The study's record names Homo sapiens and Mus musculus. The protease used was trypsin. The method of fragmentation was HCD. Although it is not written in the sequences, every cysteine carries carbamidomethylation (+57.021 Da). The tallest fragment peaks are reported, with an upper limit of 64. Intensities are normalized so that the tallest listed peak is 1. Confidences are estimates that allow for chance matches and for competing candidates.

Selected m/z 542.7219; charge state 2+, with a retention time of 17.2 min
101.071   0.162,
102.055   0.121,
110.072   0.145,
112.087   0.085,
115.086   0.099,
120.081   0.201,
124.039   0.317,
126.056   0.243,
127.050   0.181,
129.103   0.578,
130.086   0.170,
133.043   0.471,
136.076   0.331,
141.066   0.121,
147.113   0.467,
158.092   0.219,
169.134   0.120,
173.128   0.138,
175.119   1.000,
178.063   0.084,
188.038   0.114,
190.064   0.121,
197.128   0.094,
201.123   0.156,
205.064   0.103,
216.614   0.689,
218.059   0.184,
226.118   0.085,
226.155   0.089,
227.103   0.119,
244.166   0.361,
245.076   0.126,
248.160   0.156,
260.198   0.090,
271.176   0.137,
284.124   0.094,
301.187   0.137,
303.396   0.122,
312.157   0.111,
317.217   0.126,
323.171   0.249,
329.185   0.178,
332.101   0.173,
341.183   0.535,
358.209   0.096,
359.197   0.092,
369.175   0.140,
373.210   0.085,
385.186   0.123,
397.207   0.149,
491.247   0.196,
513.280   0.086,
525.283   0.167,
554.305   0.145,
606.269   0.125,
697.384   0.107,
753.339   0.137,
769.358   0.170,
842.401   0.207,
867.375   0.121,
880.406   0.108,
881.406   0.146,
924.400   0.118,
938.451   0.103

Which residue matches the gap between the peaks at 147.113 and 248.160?
Between the peaks lies a gap of 101.047, matching threonine (T), for which the residue mass is 101.048.

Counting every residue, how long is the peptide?
Residue count: 9.

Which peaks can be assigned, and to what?
147.11  y1+
248.16  y2+
491.25  y4+
606.27  y5+
753.34  y6+
867.38  y7+
924.40  y8+
218.06  b2+
332.10  b3+
129.10  y1-H2O+
130.09  y1-NH3+
358.21  y3-H2O+
359.20  y3-NH3+
133.04  a1+
190.06  a2+
101.07  Imm-Q
120.08  Imm-F

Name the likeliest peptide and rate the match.
CGNFDDQTK
Est. probability: 99%
Alternatives: none in contention

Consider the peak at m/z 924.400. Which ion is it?
The ion y8+ gives the peak at m/z 924.400; it corresponds to the last 8 residues (GNFDDQTK), charge 1+.

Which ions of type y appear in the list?
y1, y2, y4, y5, y6, y7 and y8.

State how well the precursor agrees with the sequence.
+0.1 ppm, based on a calculated m/z of 542.7218.

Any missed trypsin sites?
No, none.